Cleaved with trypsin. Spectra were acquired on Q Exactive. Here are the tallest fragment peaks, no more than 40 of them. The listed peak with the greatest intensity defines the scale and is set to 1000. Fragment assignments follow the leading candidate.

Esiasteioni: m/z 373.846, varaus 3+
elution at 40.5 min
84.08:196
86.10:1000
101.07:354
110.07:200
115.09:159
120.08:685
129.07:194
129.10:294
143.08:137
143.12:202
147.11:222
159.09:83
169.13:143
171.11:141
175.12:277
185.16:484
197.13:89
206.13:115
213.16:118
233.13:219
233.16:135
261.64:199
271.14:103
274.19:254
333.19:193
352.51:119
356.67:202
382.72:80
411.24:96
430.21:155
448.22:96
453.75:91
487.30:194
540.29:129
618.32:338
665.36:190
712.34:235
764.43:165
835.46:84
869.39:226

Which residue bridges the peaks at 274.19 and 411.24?
A residue mass of 137.06, that of histidine (H), matches the observed gap of 137.05.

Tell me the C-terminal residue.
Arginine, R.

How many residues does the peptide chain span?
Number of residues: 9.

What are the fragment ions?
y1 = 175.12, y2 = 274.19, y3 = 411.24, y3^2 = 206.13, y4 = 540.29, y6 = 712.34, y6^2 = 356.67, y7^2 = 430.21, y4-H2O^2 = 261.64, b2-CH4SO = 197.13, a2 = 233.13, prec-CH4SO^3 = 352.51, imm(L/I) = 86.10, imm(H) = 110.07, imm(F) = 120.08

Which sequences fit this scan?
- M[Oxidation]LFGDEHVR	0.99

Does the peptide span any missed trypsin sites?
No missed sites.

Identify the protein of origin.
Nitroreductase (RAM_35585, A0A9R0P3I8), residues 1 to 9.

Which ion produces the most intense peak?
The peak at m/z 86.10 comes from imm(L/I), that is, the immonium ion of leucine or isoleucine.

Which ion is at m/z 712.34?
m/z 712.34 is y6: the last 6 residues (GDEHVR), charge 1+.